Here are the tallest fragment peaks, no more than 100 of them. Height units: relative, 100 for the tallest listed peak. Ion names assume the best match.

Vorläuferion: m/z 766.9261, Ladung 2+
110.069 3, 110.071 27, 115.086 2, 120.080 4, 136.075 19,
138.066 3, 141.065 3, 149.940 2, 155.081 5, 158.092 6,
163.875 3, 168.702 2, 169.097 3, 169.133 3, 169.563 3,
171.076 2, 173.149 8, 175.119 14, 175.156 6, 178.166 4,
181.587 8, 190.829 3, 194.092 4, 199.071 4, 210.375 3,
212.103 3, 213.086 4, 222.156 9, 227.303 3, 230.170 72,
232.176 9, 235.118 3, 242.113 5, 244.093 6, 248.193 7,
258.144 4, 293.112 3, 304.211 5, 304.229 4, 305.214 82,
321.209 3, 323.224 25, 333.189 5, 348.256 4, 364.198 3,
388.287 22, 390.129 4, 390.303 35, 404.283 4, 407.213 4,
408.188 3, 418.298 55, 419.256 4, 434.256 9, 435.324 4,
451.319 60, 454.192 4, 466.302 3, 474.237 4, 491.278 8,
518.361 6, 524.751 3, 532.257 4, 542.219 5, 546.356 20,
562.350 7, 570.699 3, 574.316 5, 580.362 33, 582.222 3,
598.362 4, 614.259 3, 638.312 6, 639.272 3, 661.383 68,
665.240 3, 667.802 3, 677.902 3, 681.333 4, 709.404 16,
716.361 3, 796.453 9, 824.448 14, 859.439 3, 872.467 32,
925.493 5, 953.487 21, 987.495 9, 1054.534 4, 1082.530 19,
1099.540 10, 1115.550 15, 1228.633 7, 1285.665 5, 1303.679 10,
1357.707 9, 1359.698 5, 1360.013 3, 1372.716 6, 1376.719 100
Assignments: 136.075 imm(Y), 305.214 whole tag, 390.303 a1, 418.298 b1, 451.319 y1, 518.361 a2, 546.356 b2, 562.350 y2-H2O, 580.362 y2, 661.383 b3, 709.404 y3, 796.453 a4, 824.448 b4, 872.467 y4, 925.493 a5, 953.487 b5, 987.495 y5, 1054.534 a6, 1082.530 b6, 1115.550 y6
Putative IDs:
1. (+304.21)-LQDYEQ(+0.98)K(+304.21) - confident, 99%
Mods: a TMTpro tag on the N-terminus, deamidation on Q6 and a TMTpro tag on K7; Monoisotopic mass: 1531.8379 Da; Precursor error: -0.2 ppm; Share of listed intensity explained: 47%; Backbone bonds with an ion: 6 of 6; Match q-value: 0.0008; From protein: Ezrin (Ezr, P26040); Protein positions: 351-357; Order not fixed by the main ion series: none

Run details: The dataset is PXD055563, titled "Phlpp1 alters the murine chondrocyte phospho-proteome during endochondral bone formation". Sample organism: Mus musculus. Conditions of this sample: material: chondrocytes; extract: total protein (unenriched); fraction: 09. The protein sample was treated with trypsin for digestion. Instrument for these spectra: Orbitrap Fusion Lumos.